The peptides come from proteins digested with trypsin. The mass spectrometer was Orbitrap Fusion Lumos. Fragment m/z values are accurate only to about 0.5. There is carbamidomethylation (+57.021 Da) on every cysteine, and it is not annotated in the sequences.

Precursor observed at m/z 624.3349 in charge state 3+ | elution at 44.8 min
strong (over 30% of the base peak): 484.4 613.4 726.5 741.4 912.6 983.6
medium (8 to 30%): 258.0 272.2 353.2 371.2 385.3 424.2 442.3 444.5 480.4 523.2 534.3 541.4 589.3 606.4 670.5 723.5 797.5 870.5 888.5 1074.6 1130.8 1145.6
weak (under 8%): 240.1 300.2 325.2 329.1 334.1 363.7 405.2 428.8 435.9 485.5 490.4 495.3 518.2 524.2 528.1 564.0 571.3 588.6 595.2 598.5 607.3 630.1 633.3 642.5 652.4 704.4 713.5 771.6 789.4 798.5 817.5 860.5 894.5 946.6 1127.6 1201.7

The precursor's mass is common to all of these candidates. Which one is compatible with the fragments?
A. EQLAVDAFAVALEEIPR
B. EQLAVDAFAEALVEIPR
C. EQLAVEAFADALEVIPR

C, which is EQLAVEAFADALEVIPR. Matched b and y ion counts: 6 for A, 12 for B and 20 for C.

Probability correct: 99%
Peak identities:
y5: 613.4
y6: 726.5
y8: 912.6
y4: 484.4
b7: 741.4
y9: 983.6
y3: 385.3
y7: 797.5
y2: 272.2
b7-18: 723.5
b4-18: 424.2
b10: 1074.6
b11: 1145.6
b3-18: 353.2
b8: 888.5
b5: 541.4
y10: 1130.8
b9^2+: 480.4
b3: 371.2
b8-18: 870.5
b6: 670.5
b4: 442.3
b2: 258.0
b6-18: 652.4
y11: 1201.7
b2-18: 240.1
b11-18: 1127.6
b8-18^2+: 435.9
a7: 713.5
y4 13C: 485.5